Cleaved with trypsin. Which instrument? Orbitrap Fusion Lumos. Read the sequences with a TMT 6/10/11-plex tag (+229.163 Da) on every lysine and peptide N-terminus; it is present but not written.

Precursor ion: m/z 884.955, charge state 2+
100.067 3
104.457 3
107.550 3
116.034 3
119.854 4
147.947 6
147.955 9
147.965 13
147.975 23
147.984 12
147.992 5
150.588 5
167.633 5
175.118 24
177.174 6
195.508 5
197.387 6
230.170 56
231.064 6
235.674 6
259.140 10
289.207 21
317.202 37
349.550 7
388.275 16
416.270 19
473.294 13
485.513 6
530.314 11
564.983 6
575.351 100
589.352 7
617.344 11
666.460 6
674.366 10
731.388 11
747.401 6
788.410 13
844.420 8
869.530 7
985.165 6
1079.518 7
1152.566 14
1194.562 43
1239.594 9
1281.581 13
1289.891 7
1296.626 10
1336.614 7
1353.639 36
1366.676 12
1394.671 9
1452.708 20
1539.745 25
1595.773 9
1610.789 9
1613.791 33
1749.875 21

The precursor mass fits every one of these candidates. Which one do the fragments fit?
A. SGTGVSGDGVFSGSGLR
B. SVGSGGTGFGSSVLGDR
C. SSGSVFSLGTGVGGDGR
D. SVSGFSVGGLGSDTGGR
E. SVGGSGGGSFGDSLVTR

Answer E: SVGGSGGGSFGDSLVTR. b and y ions with a match: 3 for A, 10 for B, 3 for C, 5 for D and 20 for E.

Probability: 0.99
Identified fragments: 175.118 [y1+] | 575.351 [y5+] | 747.401 [y7+] | 1152.566 [y12+] | 1239.594 [y13+] | 1296.626 [y14+] | 1353.639 [y15+] | 1452.708 [y16+] | 317.202 [b1+] | 416.270 [b2+] | 473.294 [b3+] | 530.314 [b4+] | 617.344 [b5+] | 674.366 [b6+] | 731.388 [b7+] | 788.410 [b8+] | 1079.518 [b11+] | 1194.562 [b12+] | 1281.581 [b13+] | 1394.671 [b14+] | 259.140 [y2-NH3+] | 1336.614 [y15-NH3+] | 289.207 [a1+] | 388.275 [a2+] | 589.352 [a5+] | 1366.676 [a14+] | 230.170 [intact tag]